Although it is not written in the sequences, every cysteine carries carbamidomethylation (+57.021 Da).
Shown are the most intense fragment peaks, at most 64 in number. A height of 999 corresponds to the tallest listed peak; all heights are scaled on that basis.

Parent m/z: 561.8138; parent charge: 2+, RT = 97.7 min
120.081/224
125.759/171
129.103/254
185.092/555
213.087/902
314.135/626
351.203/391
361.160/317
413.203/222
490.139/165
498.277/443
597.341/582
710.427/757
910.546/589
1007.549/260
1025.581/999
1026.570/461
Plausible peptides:
  PDTVIVFGFK	99%
Mods: none; Formula: C55H83N11O14; Calculated mass: 1121.6121 Da; Precursor mass error: +0.8 ppm; Intensity explained: 86%; From protein: 40S ribosomal protein S24 (BV898_13273, A0A1W0WBD6); Protein's organism: Hypsibius exemplaris; Precursor neutral mass: 1121.613 Da; Cleavage: one end was not made by the enzyme
Labelled peaks: 120.081 is imm F; 129.103 is y1-H2O; 185.092 is a2; 213.087 is b2; 314.135 is b3; 351.203 is y3; 413.203 is b4; 498.277 is y4; 597.341 is y5; 710.427 is y6; 910.546 is y8; 1007.549 is y9-H2O; 1025.581 is y9

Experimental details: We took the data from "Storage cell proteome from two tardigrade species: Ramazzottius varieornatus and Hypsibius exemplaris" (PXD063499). Species listed for the study: Ramazzottius varieornatus and Hypsibius exemplaris. Storage cells from 100 starved adults per replicate isolated in HBSS, filtered (35 µm), processed with iST kit (lysis, trypsin digestion); nanoLC C18 120 min gradient, Orbitrap Exploris 480 with FAIMS (CV -45/-60), DDA HCD. Sample conditions: material: storage cells; treatment: starved 48 h. Protease for the digest: trypsin. Spectra were acquired by HCD fragmentation; the instrument was Orbitrap Exploris 480.